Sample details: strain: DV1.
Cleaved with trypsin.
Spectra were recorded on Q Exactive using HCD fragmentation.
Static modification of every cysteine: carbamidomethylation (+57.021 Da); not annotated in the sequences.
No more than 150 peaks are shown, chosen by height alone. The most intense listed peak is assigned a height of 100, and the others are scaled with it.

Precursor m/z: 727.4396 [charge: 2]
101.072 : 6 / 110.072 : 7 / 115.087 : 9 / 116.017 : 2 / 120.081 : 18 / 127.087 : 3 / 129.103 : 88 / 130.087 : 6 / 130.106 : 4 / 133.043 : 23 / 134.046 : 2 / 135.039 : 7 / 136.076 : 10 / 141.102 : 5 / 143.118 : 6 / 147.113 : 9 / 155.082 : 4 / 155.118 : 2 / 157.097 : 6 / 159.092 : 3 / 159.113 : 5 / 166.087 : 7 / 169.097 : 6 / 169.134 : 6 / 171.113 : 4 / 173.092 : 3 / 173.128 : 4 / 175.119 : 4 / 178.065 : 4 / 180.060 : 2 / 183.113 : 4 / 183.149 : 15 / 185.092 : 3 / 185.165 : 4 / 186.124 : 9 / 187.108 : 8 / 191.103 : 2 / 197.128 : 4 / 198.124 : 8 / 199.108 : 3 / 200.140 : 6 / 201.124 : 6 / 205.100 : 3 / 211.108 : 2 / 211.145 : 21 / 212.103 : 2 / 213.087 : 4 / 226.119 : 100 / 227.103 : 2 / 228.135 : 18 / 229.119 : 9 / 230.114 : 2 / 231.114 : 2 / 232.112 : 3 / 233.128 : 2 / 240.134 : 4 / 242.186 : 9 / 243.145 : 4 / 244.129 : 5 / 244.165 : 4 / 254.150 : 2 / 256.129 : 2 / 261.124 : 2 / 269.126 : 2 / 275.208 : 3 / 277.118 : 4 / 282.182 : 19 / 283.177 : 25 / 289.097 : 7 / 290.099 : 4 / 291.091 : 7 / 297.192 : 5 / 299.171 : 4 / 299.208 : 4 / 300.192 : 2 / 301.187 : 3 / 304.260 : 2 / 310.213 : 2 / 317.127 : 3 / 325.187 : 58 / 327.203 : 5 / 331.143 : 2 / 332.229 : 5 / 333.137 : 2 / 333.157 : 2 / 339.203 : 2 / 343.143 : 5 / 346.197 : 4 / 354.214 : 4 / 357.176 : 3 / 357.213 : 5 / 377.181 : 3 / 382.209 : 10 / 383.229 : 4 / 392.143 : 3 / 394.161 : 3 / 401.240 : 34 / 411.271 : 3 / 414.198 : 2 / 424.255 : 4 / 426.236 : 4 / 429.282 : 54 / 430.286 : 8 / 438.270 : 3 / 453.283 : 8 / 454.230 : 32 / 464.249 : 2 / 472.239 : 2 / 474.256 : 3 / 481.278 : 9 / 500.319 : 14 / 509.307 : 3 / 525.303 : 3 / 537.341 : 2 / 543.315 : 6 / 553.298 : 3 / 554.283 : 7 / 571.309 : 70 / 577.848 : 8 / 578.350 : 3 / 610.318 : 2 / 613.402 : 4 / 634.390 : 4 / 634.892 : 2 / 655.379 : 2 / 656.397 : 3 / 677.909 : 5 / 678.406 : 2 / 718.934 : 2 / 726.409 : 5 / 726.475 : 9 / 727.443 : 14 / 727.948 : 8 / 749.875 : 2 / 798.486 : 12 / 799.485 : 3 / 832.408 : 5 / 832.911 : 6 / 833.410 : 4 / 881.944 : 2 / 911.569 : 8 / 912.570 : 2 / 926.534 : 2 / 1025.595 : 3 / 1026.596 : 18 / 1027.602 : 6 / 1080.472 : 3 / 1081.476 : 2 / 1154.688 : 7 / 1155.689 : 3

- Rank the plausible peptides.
    VSLKDLGQLAPGKK (99%)

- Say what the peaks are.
  imm(Q) at 101.072, y(1)-H2O at 129.103, y(1)-NH3 at 130.087, y(1)-H2O+i at 130.106, y(1) at 147.113, a(2) at 159.113, b(2)-H2O at 169.097, b(2) at 187.108, int. APG at 226.119, y(2) at 275.208, b(3)-H2O at 282.182, int. PGK at 283.177, int. LGQ at 299.171, b(3) at 300.192, y(3) at 332.229, int. LAPG at 339.203, int. APGK at 354.214, b(7)(2+) at 357.213, y(4)-H2O at 411.271, int. DLGQ at 414.198, y(4) at 429.282, y(4)+i at 430.286, y(5) at 500.319, b(5)-H2O at 525.303, b(5) at 543.315, y(11)(2+) at 577.848, y(11)(2+)+i at 578.350, y(6) at 613.402, y(12)(2+) at 634.390, y(12)(2+)+i at 634.892, b(6) at 656.397, y(13)(2+) at 677.909, y(13)(2+)+i at 678.406, parent-NH3(2+) at 718.934, parent(2+) at 727.443, parent(2+)+i at 727.948, y(8) at 798.486, y(8)+i at 799.485, y(9) at 911.569, y(9)+i at 912.570, b(10) at 1025.595, y(10) at 1026.596, y(10)+i at 1027.602, y(11) at 1154.688, y(11)+i at 1155.689

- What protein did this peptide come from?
  Aconitate hydratase, mitochondrial (A0A1I8GD75), residues 742 to 755; it is shared, with other genes numbering 3.